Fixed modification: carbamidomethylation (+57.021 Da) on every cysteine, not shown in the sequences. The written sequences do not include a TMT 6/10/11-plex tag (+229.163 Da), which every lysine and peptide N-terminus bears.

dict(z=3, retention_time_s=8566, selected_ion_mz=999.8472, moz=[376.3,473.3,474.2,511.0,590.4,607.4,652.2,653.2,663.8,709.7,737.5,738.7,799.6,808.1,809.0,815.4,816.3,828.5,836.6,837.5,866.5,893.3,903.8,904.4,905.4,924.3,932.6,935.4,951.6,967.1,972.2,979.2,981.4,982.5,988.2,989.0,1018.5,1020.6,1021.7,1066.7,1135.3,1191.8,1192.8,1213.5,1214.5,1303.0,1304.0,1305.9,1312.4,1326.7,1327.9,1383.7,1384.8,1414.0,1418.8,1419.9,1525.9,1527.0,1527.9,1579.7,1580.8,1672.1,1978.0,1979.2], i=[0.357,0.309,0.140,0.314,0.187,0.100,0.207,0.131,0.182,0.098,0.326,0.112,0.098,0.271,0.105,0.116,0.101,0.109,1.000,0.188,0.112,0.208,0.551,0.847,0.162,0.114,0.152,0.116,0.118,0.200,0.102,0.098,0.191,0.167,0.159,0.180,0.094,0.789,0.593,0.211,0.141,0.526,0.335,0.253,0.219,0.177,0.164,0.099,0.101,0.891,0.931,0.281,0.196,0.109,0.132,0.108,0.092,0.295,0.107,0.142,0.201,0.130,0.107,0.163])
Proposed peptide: MM[+15.9949]NNTNDFIGPVNLGNPGEFTIK
Probability correct: 65%
Next best: M[+15.9949]MNNTNDFIGPVNLGNPGEFTIK (confidence 35%)
The doubt is over which residue is modified.
From protein: UDP-glucuronic acid decarboxylase 1 (PAPYR_10609, A0ABQ8U5L2) | Protein positions: 237-259
Peak labels, assuming the first:
y14²⁺	836.6
b9 M+1	1327.9
b9	1326.7
b14²⁺	904.4
y7	1020.6
y7 M+1	1021.7
y9	1191.8
y1	376.3
y9 M+1	1192.8
y4	737.5
y7²⁺	511.0
b10	1383.7
y13²⁺	808.1
b8	1213.5
b8 M+1	1214.5
b18²⁺	1066.7
y15²⁺	893.3
b10 M+1	1384.8
y3	590.4
b15²⁺	932.6
b12	1579.7
y11	1418.8
b6	951.6
y5	866.5
y4 M+1	738.7
y11 M+1	1419.9
b16	1978.0
b8²⁺	607.4

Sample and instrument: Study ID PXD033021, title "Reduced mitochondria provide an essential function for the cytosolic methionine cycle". The analysed material came from Paratrimastix pyriformis. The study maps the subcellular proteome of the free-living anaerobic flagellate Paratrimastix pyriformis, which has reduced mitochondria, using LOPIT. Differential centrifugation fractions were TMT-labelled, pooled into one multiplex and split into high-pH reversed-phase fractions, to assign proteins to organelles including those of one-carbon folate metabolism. Sample conditions: material: cells; tmt channels: differential centrifugation subcellular fractions (LOPIT). Enzymatic digestion was performed using trypsin. How were the spectra acquired? On Orbitrap Fusion, using CID. Expect fragment mass errors of up to 0.5 m/z.